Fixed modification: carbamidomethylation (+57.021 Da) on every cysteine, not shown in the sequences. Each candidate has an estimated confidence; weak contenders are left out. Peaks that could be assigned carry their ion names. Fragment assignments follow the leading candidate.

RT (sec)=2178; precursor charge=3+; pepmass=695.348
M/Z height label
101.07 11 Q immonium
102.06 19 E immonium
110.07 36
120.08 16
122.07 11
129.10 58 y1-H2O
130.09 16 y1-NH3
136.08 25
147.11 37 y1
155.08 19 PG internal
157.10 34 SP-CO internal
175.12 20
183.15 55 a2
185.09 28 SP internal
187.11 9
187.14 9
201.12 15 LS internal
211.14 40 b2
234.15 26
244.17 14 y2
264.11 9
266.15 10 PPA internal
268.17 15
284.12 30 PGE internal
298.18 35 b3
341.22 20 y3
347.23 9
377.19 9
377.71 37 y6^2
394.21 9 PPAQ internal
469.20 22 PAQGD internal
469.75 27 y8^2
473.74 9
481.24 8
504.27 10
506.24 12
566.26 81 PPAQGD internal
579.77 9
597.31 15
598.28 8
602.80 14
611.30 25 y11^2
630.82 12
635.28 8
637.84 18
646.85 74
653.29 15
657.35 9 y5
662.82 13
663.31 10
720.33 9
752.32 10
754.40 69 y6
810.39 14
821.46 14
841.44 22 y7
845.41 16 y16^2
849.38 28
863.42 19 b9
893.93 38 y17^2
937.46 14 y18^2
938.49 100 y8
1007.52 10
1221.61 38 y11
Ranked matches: {"PLSPPAQGDPGEPSPCRPPK": 0.99}
Formula: C90H142N26O29S; Theoretical neutral mass: 2083.0157 Da; Explained intensity: 65%; Bond coverage: 11 of 19; Protein match: Beta/gamma crystallin domain-containing protein 1 (CRYBG1, Q9Y4K1); Position in protein: 2-21; Species: Homo sapiens; Order not shown by the fragments: P1-L2, P5-D9, P10-E12, C16-R17

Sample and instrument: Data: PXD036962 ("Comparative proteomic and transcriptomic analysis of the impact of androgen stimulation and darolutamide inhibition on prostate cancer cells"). The specimen is from Homo sapiens. Sample conditions: strain: VCaP; material: prostate cancer cell line. The protease used was trypsin. Setup: Q Exactive Plus, HCD.